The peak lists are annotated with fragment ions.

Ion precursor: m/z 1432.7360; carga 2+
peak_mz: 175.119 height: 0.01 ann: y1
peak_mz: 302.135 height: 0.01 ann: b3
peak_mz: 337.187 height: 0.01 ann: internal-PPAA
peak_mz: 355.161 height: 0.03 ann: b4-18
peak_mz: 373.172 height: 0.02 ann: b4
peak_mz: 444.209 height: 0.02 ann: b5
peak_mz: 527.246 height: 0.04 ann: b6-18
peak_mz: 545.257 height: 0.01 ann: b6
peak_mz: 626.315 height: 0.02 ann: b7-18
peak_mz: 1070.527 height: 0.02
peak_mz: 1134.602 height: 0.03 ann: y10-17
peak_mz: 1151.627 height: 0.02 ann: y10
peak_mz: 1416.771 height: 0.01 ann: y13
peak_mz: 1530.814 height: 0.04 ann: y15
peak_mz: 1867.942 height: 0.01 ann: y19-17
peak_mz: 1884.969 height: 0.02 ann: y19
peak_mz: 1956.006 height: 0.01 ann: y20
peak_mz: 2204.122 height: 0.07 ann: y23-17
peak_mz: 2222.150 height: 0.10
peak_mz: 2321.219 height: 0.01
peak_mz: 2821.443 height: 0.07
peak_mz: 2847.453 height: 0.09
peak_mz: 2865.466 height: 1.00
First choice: [Acetyl]-SATAATVPPAAPAGEGGPPAPPPNLTSNRR
Confidence: 90%
Modified residues: acetylation on the N-terminus
Formula: C123H198N38O41
Theoretical neutral mass: 2863.4577 Da
Precursor mass error: -0.1 ppm
Protein: Vesicle-associated membrane protein 2 (Vamp2, P63045)
Taxon: Rattus norvegicus
Observed mass: 2863.457 Da

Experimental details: Source organism: Rattus norvegicus. Recorded for this sample: material: hippocampus; time: young adult (8 weeks old at start); tmt mix: ethanol gavage and water gavage rats; fraction: 9. The digestion used trypsin. The data come from Q Exactive HF.